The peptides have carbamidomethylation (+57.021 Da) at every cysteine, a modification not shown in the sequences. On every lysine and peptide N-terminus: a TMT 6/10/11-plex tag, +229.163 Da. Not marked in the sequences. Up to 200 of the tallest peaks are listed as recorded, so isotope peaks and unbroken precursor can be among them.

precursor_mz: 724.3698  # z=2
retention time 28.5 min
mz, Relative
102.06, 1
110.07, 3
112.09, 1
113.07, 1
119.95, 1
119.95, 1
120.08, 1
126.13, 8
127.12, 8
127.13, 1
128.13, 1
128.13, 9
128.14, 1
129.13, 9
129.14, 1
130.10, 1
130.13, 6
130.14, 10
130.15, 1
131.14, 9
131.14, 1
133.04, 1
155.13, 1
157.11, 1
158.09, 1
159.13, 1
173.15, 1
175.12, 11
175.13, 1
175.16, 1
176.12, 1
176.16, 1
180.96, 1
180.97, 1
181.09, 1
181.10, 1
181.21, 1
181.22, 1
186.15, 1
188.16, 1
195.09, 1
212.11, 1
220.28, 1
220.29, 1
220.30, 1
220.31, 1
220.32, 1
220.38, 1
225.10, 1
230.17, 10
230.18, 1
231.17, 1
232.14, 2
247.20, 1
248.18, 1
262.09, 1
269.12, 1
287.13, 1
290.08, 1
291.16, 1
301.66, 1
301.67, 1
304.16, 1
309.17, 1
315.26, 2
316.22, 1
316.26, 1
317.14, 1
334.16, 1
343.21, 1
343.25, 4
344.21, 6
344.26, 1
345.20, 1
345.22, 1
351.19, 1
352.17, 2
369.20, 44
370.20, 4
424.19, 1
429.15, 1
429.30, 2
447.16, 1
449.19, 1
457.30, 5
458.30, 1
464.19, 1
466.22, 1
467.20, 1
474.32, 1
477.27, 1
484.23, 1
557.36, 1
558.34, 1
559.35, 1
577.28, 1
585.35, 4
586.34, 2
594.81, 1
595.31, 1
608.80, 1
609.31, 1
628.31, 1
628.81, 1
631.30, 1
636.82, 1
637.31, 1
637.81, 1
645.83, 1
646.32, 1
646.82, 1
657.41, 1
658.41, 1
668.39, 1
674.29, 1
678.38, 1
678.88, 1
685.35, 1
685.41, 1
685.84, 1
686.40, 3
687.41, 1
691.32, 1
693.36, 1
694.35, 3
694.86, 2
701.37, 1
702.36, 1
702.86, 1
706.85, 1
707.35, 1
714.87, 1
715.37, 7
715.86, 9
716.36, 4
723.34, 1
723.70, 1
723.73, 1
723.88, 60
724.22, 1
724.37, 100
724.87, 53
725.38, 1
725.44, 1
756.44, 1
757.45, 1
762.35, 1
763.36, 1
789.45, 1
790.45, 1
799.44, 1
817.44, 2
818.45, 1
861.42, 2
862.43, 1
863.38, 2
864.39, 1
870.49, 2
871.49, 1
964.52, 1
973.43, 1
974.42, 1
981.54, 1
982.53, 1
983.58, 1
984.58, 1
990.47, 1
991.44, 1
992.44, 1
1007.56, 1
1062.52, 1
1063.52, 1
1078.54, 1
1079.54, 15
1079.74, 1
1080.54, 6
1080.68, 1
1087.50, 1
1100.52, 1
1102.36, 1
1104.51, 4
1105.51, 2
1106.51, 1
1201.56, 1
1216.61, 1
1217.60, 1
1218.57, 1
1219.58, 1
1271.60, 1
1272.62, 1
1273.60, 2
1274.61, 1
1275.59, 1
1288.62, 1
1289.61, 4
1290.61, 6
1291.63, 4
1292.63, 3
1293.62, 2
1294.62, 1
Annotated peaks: 175.12 [y1 +R] | 232.14 [y2 +G] | 369.20 [y3 +H] | 484.23 [y4 +D] | 631.30 [y5 +F] | 863.38 [y7 +TM] | 991.44 [y8 +Q] | 1104.51 [y9 +L] | 344.21 [b1 +N] | 457.30 [b2 +L] | 585.35 [b3 +Q] | 686.40 [b4 +T] | 817.44 [b5 +M] | 964.52 [b6 +F] | 1079.54 [b7 +D] | 1216.61 [b8 +H] | 608.80 [b8^2+] | 1273.60 [b9 +G] | 637.31 [b9^2+] | 157.11 [y1-H2O] | 158.09 [y1-NH3] | 351.19 [y3-H2O] | 352.17 [y3-NH3] | 466.22 [y4-H2O] | 467.20 [y4-NH3] | 973.43 [y8-H2O] | 974.42 [y8-NH3] | 1087.50 [y9-NH3] | 668.39 [b4-H2O] | 799.44 [b5-H2O] | 1062.52 [b7-NH3] | 628.31 [b9-H2O^2+] | 316.22 [a1] | 429.30 [a2] | 557.36 [a3] | 658.41 [a4] | 789.45 [a5] | 715.37 [precursor-H2O^2+] | 715.86 [precursor-NH3^2+] | 195.09 [internal HG] | 110.07 [H immonium] | 112.09 [R-NH3 immonium] | 120.08 [F immonium] | 230.17 [whole tag] | 126.13 [tag reporter] | 127.12 [tag reporter] | 127.13 [tag reporter] | 128.13 [tag reporter] | 128.13 [tag reporter] | 128.14 [tag reporter] | 129.13 [tag reporter] | 129.14 [tag reporter] | 130.13 [tag reporter] | 130.14 [tag reporter] | 130.15 [tag reporter] | 131.14 [tag reporter] | 131.14 [tag reporter] | 176.12 [y1 13C] | 231.17 [whole tag 13C] | 345.22 [b1 13C] | 370.20 [y3 13C] | 458.30 [b2 13C] | 609.31 [b8^2+ 13C] | 628.81 [b9-H2O^2+ 13C] | 637.81 [b9^2+ 13C] | 687.41 [b4 13C] | 716.36 [precursor-NH3^2+ 13C] | 790.45 [a5 13C] | 818.45 [b5 13C] | 864.39 [y7 13C] | 992.44 [y8 13C] | 1063.52 [b7-NH3 13C] | 1080.54 [b7 13C] | 1105.51 [y9 13C] | 1106.51 [y9 13C2] | 1274.61 [b9 13C]
Best candidate: NLQTMFDHGR
Probability: 99%
Mods: only the fixed ones | Elemental formula: C59[13C]4H99N18[15N]O18S | Calculated monoisotopic mass: 1446.7241 Da | Precursor error: +0.7 ppm | Explained intensity: 43% | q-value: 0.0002 | Measured neutral mass: 1446.725 Da

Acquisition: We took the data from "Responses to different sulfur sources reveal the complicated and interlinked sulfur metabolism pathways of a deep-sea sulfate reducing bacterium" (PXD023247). Source organism: Oceanidesulfovibrio marinus. enzyme=trypsin. Spectra were acquired by HCD fragmentation; the instrument was Q Exactive Plus.